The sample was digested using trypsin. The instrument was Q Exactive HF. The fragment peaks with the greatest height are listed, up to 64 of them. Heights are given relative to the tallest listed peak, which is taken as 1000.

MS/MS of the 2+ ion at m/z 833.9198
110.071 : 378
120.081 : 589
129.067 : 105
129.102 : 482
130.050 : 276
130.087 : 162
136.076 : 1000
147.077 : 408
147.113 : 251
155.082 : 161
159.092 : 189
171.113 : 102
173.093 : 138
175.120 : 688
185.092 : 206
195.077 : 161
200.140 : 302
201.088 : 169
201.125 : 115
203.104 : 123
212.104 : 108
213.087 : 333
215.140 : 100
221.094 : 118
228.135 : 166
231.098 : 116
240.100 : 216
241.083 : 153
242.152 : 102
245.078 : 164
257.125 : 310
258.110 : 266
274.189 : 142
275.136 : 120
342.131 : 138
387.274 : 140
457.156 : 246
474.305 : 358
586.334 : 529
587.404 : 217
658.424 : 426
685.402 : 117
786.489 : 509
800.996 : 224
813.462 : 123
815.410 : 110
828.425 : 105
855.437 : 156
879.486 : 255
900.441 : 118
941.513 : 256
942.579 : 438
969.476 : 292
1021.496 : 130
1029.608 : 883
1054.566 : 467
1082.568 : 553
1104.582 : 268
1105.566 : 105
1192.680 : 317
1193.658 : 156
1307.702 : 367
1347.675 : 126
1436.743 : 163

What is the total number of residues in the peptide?
It has 14 residues.

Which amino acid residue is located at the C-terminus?
Arginine (R)

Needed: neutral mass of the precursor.
1665.825 Da = 2 × (m/z − 1.00728).

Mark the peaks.
y1 +R 175.120, y2 +V 274.189, y3 +L 387.274, y4 +S 474.305, y6 +AL 658.424, y7 +Q 786.489, y8 +K[+27.9949] 942.579, y9 +S 1029.608, y10 +Y 1192.680, y11 +D 1307.702, y12 +E 1436.743, b2 +ET 231.098, b2-18 213.087, b3-18 342.131, b4-18 457.156, a2 203.104, imm. Y 136.076

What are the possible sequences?
1. ETEDYSK[+27.9949]QALSLVR (prob. 90%)

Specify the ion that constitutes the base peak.
m/z 136.076 is labelled imm. Y, which refers to the immonium ion of tyrosine.